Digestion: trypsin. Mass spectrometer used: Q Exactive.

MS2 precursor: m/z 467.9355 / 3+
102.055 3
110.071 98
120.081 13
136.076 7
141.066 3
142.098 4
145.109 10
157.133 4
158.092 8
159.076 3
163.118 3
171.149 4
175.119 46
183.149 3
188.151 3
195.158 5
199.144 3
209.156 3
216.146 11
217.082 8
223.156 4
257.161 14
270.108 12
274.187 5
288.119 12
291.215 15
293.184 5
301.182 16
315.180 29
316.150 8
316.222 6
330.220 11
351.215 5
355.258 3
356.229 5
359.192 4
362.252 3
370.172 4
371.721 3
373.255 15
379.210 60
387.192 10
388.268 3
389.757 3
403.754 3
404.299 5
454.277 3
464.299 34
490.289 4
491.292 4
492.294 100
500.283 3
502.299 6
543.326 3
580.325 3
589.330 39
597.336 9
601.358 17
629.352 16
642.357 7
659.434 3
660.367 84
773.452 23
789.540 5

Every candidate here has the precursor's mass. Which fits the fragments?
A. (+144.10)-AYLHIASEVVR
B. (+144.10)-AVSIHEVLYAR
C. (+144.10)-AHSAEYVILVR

A

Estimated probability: 99%
Peak labels: imm. E (102.055); imm. H (110.071); imm. Y (136.076); internal AS-18 (141.066); tag ion (145.109); y1-17 (158.092); internal AS (159.076); internal VV-28 (171.149); y1 (175.119); a1 (188.151); internal VV (199.144); b1 (216.146); internal SE (217.082); y2-17 (257.161); internal ASE-18 (270.108); y2 (274.187); internal ASE (288.119); b4(2+) (315.180); internal SEV (316.150); a2 (351.215); y3-17 (356.229); b5(2+) (371.721); y3 (373.255); b2 (379.210); a3 (464.299); b3 (492.294); y4 (502.299); y5 (589.330); a4 (601.358); b4 (629.352); y6-18 (642.357); y6 (660.367); y7 (773.452)